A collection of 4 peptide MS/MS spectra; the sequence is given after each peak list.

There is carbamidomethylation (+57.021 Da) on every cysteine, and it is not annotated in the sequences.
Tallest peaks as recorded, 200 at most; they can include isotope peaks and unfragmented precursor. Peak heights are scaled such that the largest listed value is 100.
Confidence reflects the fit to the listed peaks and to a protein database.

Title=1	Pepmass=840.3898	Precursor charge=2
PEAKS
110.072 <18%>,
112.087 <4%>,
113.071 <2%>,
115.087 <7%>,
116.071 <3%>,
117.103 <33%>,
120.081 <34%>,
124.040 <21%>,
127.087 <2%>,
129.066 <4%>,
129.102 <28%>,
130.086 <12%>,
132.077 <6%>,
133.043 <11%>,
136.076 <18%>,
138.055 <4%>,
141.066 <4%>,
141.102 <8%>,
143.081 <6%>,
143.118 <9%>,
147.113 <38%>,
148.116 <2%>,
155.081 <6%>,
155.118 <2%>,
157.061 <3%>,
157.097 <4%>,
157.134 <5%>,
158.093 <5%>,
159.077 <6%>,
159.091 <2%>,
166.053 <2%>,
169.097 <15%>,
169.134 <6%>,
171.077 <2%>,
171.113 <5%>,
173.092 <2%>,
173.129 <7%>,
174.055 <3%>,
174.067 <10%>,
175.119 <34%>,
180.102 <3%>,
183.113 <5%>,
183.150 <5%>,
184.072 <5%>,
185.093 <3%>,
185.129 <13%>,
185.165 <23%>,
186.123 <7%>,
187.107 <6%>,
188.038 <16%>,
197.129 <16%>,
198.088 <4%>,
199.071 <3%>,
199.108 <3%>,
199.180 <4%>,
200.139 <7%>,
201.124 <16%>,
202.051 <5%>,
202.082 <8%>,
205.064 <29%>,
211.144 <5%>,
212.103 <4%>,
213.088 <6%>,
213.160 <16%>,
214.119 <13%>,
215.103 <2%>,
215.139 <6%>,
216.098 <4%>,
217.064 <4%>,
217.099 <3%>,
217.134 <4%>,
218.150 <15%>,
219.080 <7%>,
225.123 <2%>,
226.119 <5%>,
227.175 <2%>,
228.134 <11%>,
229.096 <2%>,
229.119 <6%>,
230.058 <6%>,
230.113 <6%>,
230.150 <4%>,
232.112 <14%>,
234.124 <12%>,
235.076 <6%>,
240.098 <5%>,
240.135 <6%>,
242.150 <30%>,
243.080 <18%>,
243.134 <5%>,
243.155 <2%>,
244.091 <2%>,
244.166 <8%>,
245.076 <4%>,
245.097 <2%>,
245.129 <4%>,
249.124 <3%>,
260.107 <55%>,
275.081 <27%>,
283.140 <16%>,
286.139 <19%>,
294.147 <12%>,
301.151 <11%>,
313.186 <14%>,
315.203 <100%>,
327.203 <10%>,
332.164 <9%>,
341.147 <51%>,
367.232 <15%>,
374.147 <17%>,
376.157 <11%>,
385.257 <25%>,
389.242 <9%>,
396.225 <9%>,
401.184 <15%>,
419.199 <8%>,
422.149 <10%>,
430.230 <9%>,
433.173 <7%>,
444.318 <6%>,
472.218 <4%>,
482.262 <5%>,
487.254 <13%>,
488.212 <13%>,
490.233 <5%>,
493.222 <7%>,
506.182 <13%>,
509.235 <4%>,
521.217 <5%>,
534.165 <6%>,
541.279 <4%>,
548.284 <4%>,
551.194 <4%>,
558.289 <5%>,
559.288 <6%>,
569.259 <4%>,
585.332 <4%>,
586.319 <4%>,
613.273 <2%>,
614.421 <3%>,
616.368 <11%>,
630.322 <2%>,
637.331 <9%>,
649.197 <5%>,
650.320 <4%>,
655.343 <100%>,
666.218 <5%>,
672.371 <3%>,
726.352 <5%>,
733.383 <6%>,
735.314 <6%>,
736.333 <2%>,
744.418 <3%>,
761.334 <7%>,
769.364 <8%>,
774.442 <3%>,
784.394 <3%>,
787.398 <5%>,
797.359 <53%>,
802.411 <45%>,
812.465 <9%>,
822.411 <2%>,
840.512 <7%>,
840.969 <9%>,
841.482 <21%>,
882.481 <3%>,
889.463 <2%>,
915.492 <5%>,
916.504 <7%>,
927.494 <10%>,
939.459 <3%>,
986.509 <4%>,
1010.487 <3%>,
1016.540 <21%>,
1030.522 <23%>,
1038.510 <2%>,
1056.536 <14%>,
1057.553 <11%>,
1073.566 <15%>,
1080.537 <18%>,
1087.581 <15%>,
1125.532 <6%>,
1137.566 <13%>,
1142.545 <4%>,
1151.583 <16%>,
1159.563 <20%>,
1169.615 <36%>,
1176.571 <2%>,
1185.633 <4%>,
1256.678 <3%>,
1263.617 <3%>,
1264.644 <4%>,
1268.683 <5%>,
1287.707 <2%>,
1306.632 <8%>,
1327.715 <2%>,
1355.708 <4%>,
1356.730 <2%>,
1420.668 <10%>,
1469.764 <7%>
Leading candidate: VCNFEDIFPAGDPAK (confident)
PTMs: only the fixed ones | Chemical formula: C75H110N18O24S | Calculated monoisotopic mass: 1678.7661 Da | Order not shown by the fragments: V1-C2
Ion assignments: y3 (315.203); y7 (655.343); b2 (260.107); internal PAGD (341.147); y8 (802.411); y1 (147.113); imm. F (120.081); y1-H2O (129.102); y10 (1030.522); y11 (1159.563); b3 (374.147); y2-NH3 (201.124); y2 (218.150); a2 (232.112); y5 (487.254); y1-NH3 (130.086); imm. C(cam) (133.043); y13 (1420.668); internal CNF (422.149); y4 (430.230); y7-H2O (637.331); y12 (1306.632); y2-H2O (200.139); a4 (493.222); y9 (915.492); internal PAG (226.119); y6 (558.289); b4 (521.217); internal PAGDPA (509.235); internal CNFE (551.194); y11-NH3 (1142.545); y8-H2O (784.394); internal AGD (244.091); y1 iso1 (148.116)

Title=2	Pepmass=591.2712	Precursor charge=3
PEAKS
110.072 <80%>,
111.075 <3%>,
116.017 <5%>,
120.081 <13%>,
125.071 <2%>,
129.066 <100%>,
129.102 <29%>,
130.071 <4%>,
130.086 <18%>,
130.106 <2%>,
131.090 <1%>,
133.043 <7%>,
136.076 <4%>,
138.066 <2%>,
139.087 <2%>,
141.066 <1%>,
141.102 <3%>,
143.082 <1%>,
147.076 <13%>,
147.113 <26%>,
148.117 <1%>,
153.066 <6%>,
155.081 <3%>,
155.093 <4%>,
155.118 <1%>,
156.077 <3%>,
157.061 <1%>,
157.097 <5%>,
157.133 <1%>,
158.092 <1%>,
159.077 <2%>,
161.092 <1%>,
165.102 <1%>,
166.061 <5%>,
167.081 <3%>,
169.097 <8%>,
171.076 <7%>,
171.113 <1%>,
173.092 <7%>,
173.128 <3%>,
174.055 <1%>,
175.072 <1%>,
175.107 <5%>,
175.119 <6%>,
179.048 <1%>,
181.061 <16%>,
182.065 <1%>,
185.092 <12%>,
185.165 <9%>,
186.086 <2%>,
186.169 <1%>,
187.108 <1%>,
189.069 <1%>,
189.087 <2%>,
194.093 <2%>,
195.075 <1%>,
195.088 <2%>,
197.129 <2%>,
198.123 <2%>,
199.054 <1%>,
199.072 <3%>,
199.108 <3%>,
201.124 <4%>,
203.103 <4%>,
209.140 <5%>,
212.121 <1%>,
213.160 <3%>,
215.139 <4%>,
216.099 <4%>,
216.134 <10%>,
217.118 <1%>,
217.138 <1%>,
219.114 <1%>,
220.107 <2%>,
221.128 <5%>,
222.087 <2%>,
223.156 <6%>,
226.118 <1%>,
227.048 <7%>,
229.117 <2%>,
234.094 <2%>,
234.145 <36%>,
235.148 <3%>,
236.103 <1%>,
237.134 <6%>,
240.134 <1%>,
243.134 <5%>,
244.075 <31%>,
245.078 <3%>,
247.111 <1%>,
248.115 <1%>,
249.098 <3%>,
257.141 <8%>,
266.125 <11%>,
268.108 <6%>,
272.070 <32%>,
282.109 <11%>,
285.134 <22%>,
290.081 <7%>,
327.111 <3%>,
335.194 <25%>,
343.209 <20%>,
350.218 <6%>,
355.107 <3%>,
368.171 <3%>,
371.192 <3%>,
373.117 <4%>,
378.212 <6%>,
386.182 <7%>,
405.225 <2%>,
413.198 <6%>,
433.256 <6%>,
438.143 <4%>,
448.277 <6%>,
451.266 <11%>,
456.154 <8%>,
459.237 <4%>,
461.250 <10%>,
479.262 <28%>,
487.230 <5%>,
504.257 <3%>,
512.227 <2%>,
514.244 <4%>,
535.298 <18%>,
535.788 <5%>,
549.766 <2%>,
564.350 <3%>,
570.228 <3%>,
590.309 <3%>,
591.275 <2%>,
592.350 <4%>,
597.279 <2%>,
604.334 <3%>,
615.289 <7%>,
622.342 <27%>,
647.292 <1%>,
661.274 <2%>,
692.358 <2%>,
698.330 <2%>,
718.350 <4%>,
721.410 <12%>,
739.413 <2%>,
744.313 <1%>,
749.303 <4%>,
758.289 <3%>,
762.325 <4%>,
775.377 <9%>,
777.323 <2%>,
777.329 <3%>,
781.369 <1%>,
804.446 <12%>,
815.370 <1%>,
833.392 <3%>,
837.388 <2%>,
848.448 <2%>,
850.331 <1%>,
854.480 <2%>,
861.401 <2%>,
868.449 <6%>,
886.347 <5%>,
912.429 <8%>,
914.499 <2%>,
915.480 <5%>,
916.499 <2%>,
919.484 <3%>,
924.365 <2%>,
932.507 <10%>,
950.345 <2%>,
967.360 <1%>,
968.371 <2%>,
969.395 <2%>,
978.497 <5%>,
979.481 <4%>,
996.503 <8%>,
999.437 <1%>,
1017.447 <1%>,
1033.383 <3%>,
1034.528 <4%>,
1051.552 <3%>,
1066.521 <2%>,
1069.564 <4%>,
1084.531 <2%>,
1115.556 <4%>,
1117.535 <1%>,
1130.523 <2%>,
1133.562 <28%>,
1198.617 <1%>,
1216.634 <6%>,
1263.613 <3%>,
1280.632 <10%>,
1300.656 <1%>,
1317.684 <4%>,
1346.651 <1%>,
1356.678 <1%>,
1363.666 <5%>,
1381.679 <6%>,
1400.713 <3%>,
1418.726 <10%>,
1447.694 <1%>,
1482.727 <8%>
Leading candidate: ECTTFHQM[Oxidation]VSSLTSK (confident)
PTMs: oxidation on M8 | Chemical formula: C73H118N20O27S2 | Calculated monoisotopic mass: 1770.7917 Da | Order not shown by the fragments: E1-C2
Ion assignments: imm. H (110.072); y2 (234.145); b2-H2O (272.070); y1-H2O (129.102); y10 (1133.562); y6 (622.342); y1 (147.113); y3 (335.194); y1-NH3 (130.086); imm. F (120.081); y8-CH4SO (804.446); y7 (721.410); y13-CH4SO (1418.726); y2-H2O (216.134); y9-CH4SO (932.507); y11 (1280.632); y9 (996.503); y13 (1482.727); b2 (290.081); imm. C(cam) (133.043); internal TFH (386.182); y12 (1381.679); y11-CH4SO (1216.634); y8 (868.449); y4 (448.277); y9-H2O (978.497); b7-H2O (886.347); internal TTFH (487.230); y12-H2O (1363.666); y9-NH3 (979.481); b3-H2O (373.117); internal TFHQ (514.244); y12-CH4SO (1317.684); y10-H2O (1115.556); y10-CH4SO (1069.564); y2 iso1 (235.148); y6-H2O (604.334); y11-NH3 (1263.613); b8-H2O (1033.383); internal TFH-H2O (368.171); imm. H iso1 (111.075); b6-H2O (758.289); prec^3 (591.275); internal HQM[Oxidation]V (512.227); y1-H2O iso1 (130.106); y2-NH3 (217.118); y1 iso1 (148.117); y1-NH3 iso1 (131.090); y2-H2O iso1 (217.138)

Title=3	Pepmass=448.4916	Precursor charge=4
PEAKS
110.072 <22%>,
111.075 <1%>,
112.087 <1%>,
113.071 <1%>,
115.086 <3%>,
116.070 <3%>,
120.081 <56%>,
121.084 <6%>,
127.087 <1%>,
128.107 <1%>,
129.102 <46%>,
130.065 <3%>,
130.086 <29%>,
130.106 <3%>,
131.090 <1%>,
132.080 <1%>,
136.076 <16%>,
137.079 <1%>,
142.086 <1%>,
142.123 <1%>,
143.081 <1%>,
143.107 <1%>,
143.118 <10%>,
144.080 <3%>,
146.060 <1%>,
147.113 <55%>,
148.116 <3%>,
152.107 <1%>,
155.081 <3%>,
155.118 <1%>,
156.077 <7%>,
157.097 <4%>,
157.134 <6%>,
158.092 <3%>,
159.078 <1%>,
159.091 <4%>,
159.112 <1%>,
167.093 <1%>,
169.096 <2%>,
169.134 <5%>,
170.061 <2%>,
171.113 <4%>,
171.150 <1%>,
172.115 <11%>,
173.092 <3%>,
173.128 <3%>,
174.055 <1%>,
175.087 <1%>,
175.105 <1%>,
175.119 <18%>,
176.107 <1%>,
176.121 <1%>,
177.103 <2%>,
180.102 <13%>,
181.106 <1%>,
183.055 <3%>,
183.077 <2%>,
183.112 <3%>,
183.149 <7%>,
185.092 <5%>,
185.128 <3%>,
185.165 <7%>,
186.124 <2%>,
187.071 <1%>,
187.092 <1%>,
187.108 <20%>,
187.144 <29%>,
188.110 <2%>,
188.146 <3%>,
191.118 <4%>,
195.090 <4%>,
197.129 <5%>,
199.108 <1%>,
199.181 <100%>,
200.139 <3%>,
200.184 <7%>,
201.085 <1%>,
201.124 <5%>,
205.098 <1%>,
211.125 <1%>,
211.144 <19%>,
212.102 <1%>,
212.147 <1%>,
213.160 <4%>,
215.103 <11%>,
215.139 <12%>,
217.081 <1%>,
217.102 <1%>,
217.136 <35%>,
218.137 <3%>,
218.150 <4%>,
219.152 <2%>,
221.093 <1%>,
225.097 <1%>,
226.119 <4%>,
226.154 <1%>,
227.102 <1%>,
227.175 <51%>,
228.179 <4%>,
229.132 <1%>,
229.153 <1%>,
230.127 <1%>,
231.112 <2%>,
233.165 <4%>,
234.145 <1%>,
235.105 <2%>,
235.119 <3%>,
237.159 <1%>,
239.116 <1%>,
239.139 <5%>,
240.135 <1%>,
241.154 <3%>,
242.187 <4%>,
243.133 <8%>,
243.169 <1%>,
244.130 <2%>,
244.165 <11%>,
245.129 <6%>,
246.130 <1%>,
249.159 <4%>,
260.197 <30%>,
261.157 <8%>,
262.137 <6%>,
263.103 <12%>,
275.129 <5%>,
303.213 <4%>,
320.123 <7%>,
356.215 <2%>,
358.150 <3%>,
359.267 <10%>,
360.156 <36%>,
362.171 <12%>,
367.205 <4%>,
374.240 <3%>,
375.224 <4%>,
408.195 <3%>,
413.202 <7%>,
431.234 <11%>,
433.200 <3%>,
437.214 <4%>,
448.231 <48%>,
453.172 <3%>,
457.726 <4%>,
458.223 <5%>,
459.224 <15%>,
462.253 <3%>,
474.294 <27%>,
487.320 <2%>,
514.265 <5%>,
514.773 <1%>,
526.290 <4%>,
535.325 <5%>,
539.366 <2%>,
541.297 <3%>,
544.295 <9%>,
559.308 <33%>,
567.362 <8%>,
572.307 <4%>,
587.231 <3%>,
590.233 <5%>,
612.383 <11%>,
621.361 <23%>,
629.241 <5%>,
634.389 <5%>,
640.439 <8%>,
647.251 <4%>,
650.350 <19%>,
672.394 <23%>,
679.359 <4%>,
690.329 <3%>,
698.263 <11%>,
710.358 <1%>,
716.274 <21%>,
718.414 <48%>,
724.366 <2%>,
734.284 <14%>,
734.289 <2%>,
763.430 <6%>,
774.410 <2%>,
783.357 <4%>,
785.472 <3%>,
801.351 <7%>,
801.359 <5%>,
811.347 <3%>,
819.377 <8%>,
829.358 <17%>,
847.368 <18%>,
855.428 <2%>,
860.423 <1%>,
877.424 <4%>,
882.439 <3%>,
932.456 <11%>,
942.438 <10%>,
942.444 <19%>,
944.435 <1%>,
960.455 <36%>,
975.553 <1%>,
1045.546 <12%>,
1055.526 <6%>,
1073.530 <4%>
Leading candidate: ILEADHHGSIPFDVLK (confident)
PTMs: none | Chemical formula: C82H127N21O24 | Calculated monoisotopic mass: 1789.9363 Da | Order not shown by the fragments: A4-H7
Ion assignments: a2 (199.181); imm. F (120.081); y1 (147.113); b2 (227.175); y6 (718.414); y1-H2O (129.102); internal PFD (360.156); b9 (960.455); y2 (260.197); y1-NH3 (130.086); y4 (474.294); y5 (621.361); imm. H (110.072); b9-H2O (942.444); internal PFDV (459.224); a10 (1045.546); internal FDV (362.171); a9 (932.456); y3 (359.267); a2 iso1 (200.184); imm. F iso1 (121.084); b10-H2O (1055.526); y2-H2O (242.187); b10 (1073.530); b8^2 (437.214); b2 iso1 (228.179); internal PFDVL (572.307); y1-H2O iso1 (130.106); y1 iso1 (148.116); internal EADH (453.172); b3 (356.215); y1-NH3 iso1 (131.090); imm. H iso1 (111.075); y9 (975.553); y2-NH3 (243.169)

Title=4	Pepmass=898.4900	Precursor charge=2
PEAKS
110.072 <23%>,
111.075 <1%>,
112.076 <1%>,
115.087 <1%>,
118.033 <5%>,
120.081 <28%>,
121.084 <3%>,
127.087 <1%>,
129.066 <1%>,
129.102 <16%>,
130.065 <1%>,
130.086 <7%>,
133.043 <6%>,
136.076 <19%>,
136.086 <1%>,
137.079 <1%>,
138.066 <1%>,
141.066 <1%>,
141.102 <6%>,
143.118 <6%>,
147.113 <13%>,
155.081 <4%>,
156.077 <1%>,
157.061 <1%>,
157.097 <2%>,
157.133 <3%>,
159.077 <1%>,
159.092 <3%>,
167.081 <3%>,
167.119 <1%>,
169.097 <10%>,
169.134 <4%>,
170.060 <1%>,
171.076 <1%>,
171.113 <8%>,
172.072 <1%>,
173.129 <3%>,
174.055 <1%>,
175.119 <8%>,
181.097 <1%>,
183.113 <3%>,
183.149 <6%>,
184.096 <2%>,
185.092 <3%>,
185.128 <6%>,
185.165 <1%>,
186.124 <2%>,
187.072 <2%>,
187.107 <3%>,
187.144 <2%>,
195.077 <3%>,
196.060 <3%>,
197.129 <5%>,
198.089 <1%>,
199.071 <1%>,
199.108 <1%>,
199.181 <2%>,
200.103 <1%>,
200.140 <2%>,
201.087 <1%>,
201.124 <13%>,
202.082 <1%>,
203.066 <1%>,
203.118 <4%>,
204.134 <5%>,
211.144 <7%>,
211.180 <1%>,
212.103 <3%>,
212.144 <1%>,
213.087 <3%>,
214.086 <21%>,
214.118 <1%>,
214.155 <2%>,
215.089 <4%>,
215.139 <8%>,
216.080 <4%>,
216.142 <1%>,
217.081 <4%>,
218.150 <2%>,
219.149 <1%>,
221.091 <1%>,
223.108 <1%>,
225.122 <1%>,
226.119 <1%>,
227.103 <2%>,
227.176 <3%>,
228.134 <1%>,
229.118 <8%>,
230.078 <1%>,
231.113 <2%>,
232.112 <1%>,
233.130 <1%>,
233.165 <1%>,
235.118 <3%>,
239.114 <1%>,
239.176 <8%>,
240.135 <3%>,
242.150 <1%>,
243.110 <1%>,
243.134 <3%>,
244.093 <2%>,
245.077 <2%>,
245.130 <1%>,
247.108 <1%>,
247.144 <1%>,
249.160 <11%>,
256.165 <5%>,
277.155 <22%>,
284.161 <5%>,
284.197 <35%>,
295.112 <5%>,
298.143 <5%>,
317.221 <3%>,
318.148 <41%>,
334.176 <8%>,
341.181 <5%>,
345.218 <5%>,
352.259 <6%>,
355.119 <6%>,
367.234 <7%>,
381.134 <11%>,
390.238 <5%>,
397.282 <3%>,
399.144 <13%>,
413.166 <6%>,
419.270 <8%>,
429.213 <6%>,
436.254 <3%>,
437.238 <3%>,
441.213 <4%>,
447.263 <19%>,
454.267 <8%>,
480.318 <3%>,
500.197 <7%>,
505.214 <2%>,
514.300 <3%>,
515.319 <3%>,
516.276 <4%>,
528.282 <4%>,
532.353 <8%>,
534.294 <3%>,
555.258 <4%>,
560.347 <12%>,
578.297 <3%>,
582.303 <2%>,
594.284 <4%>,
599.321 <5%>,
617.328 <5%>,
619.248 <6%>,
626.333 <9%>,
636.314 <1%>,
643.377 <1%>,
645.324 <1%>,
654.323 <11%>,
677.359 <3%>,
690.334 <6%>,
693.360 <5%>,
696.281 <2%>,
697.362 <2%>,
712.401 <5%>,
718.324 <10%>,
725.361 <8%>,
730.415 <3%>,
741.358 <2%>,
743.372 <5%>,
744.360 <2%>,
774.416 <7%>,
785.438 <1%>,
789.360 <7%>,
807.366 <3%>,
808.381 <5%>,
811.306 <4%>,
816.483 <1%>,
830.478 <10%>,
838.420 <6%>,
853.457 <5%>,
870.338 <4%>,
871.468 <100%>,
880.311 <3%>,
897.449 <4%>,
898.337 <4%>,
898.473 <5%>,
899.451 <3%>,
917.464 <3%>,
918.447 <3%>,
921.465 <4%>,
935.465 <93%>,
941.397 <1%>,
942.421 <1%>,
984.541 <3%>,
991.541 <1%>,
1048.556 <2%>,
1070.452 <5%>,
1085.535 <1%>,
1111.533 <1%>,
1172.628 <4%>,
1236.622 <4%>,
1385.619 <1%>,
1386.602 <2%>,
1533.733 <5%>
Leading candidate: GIIYLSTIPPYM[Oxidation]NVAK (confident)
PTMs: oxidation on M12 | Chemical formula: C84H134N18O23S | Calculated monoisotopic mass: 1794.9590 Da | Order not shown by the fragments: G1-I2, S6-T7, M12-N13
Ion assignments: y8-CH4SO (871.468); y8 (935.465); b3 (284.197); imm. Y (136.076); b4 (447.263); y1-H2O (129.102); y2-NH3 (201.124); y1 (147.113); b5 (560.347); internal PPYM[Oxidation]NV (718.324); b2 (171.113); a5 (532.353); y1-NH3 (130.086); y7-CH4SO (774.416); a2 (143.118); y7 (838.420); internal IIY (390.238); y11-CH4SO (1172.628); y11 (1236.622); y5-CH4SO (514.300); b7-H2O (730.415); y3 (317.221); y5 (578.297); y6-CH4SO (677.359); y8-NH3 (918.447); y9 (1048.556); y2 (218.150); internal PPYM[Oxidation] (505.214); y2-H2O (200.140); y6 (741.358); imm. Y iso1 (137.079)

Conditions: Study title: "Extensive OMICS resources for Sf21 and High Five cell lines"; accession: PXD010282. The study covers Spodoptera frugiperda and Trichoplusia ni. Digestion enzyme: trypsin. The software merged each recognised isotope cluster into one peak at charge 1.